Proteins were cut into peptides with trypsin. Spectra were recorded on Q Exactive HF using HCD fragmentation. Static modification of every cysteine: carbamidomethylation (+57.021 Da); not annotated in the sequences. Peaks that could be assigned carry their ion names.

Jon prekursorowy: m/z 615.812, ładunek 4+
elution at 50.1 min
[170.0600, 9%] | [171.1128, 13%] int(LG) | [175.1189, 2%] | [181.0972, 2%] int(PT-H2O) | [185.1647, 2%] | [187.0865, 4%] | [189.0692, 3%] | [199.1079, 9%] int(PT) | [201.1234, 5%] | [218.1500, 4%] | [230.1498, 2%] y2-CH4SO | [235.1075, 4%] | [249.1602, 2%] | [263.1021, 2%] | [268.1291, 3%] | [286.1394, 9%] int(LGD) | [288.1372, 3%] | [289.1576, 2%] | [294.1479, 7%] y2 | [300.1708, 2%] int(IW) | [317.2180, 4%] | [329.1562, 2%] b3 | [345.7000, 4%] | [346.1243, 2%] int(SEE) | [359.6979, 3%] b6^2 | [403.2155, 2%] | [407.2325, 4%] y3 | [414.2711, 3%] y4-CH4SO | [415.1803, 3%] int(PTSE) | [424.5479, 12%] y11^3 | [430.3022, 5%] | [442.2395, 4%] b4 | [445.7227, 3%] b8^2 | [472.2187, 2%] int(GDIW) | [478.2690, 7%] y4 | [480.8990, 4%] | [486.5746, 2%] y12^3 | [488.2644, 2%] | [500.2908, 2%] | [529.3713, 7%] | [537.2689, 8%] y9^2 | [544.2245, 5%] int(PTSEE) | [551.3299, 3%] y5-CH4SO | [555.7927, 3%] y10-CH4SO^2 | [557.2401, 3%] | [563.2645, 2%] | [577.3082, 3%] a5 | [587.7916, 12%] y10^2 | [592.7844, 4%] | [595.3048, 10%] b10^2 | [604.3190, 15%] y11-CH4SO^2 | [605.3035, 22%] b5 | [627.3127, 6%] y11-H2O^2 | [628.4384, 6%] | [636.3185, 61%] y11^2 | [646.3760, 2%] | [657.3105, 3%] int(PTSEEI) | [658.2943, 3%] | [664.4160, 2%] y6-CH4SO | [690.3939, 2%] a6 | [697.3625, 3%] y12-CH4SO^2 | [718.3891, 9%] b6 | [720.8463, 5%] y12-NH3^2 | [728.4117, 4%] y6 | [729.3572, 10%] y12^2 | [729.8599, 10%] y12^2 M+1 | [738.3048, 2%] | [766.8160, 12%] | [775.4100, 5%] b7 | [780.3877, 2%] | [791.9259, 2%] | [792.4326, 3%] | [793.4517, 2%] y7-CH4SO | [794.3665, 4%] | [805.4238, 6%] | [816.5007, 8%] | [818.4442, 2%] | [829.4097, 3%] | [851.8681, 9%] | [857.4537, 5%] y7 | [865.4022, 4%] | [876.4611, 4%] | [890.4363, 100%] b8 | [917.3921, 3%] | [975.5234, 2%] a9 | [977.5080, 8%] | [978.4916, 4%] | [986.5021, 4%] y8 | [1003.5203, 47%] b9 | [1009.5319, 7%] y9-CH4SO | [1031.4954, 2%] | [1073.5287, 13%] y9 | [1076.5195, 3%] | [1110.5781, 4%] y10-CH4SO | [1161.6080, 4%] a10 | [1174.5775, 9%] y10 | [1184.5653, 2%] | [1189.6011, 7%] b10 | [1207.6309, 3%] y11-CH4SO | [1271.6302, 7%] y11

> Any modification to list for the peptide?
Yes, the peptide has oxidation on M20.

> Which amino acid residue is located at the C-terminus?
Residue: lysine (K).

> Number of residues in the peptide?
Length: 21 residues.

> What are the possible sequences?
1) GRDIYLGDIWPTSEEIHALM(+15.99)K (confidence 99%)